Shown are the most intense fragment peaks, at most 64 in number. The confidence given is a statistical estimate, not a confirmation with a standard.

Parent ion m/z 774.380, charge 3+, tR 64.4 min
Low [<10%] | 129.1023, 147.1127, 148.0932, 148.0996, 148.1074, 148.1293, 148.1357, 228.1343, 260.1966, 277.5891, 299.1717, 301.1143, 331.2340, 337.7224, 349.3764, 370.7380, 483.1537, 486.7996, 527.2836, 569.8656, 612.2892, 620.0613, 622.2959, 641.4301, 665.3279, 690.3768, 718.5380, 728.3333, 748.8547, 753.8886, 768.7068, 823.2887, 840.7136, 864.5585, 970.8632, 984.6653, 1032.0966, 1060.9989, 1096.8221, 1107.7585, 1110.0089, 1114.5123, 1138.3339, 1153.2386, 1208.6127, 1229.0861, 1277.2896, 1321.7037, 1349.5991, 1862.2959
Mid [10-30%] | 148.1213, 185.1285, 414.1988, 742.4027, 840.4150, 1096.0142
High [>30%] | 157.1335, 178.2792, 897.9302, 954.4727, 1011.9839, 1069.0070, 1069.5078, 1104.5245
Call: IANDIDAIRGDYENLSDDALK 90%
Modifications: none; Calculated monoisotopic mass: 2320.1183 Da; Explained intensity: 58%; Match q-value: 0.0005; Protein: Protein translocase subunit SecA (secA, P28366); Location: 22-42; Protein's organism: Bacillus subtilis; Precursor neutral mass: 2320.118 Da; Residues whose order the peaks leave open: A7-D18
Assignments:
| m/z | ion |
|---|---|
| 147.1127 | y1 |
| 260.1966 | y2 |
| 331.2340 | y3 |
| 840.4150 | y15++ |
| 897.9302 | y16++ |
| 954.4727 | y17++ |
| 1011.9839 | y18++ |
| 1069.0070 | y19++ |
| 1104.5245 | y20++ |
| 185.1285 | b2 |
| 299.1717 | b3 |
| 414.1988 | b4 |
| 527.2836 | b5 |
| 129.1023 | y1-H2O |
| 1096.0142 | y20-NH3++ |
| 157.1335 | a2 |
| 768.7068 | precursor-NH3+++ |
| 228.1343 | NL internal |
| 301.1143 | AND internal |
| 1069.5078 | y19++ M+1 |

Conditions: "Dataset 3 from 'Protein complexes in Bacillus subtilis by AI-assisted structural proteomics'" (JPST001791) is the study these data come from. Source species: Bacillus subtilis subsp. subtilis str. 168. Sample details: strain: 168; material: cells, soluble proteome; treatment: in-cell crosslinking with DSSO; extract: crosslinked peptides enriched by cation exchange and size exclusion chromatography. Proteolytic enzyme: trypsin. Data were collected on Orbitrap Fusion Lumos.